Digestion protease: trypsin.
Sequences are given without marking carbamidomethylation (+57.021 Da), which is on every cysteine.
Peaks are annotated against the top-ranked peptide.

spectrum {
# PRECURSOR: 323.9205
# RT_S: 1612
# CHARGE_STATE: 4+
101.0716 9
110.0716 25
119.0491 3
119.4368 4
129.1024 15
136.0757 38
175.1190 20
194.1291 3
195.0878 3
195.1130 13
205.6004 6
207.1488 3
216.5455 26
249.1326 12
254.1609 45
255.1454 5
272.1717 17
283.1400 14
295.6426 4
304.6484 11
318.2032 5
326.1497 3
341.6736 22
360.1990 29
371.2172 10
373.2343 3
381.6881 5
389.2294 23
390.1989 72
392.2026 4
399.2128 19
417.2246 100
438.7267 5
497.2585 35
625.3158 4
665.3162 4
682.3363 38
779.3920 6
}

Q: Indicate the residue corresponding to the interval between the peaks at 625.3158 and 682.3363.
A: Gap: 57.0205 | Match: glycine (G) | Residue mass: 57.0215

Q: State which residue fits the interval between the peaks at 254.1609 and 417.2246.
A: Delta = 163.0637; match: tyrosine (Y) (residue mass 163.0633).

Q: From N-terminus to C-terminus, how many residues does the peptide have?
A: It has 11 residues.

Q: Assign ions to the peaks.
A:
Q immonium	101.0716
H immonium	110.0716
Y immonium	136.0757
y1	175.1190
internal HG	195.0878
internal PP	195.1130
y4^2+	249.1326
b2	254.1609
internal PGQ	283.1400
y5-NH3^2+	304.6484
y6^2+	341.6736
y3	360.1990
y7-NH3^2+	381.6881
a3	389.2294
y7^2+	390.1989
b3-H2O	399.2128
b3	417.2246
y8^2+	438.7267
y4	497.2585
y5	625.3158
y6-NH3	665.3162
y6	682.3363
y7	779.3920

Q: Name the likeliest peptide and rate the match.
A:
  RPYPPGQHGQR | 99%

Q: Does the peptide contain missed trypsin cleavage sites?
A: No.

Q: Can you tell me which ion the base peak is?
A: The peak at m/z 417.2246 is the ion b3, which here means the first 3 residues (RPY), charge 1+.

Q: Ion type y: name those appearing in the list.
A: y1, y3, y4, y5, y6, y7 and y8.

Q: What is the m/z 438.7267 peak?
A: m/z 438.7267 corresponds to y8^2+, i.e. the last 8 residues (PPGQHGQR), charge 2+.